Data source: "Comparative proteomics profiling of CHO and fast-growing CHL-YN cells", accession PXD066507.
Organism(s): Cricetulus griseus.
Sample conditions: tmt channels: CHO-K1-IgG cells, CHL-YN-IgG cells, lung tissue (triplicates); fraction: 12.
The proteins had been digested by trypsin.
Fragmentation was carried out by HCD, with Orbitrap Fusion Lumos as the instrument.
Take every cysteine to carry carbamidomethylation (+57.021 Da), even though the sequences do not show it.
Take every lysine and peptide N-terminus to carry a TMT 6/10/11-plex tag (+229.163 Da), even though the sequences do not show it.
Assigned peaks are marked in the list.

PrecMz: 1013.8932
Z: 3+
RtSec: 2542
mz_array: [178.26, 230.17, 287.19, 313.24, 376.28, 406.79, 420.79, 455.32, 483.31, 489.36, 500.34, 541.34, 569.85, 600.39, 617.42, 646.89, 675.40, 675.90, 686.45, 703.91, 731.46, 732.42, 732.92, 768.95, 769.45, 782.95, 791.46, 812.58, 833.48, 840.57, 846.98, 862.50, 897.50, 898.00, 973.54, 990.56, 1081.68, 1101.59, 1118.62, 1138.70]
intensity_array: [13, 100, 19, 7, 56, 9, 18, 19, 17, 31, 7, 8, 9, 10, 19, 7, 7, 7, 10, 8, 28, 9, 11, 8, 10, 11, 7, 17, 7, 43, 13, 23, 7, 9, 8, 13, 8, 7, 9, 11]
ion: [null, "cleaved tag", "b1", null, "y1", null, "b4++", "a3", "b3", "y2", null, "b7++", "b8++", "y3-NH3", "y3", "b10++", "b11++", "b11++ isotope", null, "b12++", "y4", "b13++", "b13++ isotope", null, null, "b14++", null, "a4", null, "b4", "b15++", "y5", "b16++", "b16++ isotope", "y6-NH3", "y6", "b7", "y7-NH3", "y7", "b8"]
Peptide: GPVKPSGGPGGGGTQTQQQMNQLK, 99%
Formula: C121[13C]12H222N35[15N]3O40S
Calculated mass: 3038.6540 Da
Precursor error: +1.2 ppm
Matched intensity: 88%
Backbone bonds with an ion: 19 of 23
Organism: Cricetulus griseus
Order not fixed by the main ion series: P2-V3, P5-G7, P9-G10